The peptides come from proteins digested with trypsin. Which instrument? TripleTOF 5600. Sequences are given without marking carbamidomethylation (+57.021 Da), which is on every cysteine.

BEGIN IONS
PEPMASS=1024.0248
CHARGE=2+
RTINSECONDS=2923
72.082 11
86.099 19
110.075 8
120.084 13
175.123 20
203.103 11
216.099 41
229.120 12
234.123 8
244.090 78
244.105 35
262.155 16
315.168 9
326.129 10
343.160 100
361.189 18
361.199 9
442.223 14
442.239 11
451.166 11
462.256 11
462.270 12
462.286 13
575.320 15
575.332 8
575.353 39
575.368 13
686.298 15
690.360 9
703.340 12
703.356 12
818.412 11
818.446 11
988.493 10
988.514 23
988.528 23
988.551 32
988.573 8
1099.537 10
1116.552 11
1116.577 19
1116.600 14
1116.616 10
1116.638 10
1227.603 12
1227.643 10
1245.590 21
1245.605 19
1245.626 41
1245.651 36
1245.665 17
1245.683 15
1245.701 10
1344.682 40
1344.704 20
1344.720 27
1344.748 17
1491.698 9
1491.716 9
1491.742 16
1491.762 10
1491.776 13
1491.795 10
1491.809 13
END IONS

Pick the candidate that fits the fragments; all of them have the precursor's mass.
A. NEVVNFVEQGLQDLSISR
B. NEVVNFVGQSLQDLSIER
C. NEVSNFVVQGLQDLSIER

NEVVNFVEQGLQDLSISR (A).

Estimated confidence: secure, 99%
Interpreted peaks:
262.16,y2
462.27,y4
575.35,y5
818.45,y7
988.55,y9
1116.60,y10
1245.65,y11
1344.70,y12
1491.78,y13
244.09,b2
343.16,b3
442.22,b4
703.34,b6
1116.55,b10
1227.64,y11-H2O
326.13,b3-NH3
216.10,a2
315.17,a3
229.12,int EV
361.19,int VNF
72.08,immonium V
86.10,immonium L/I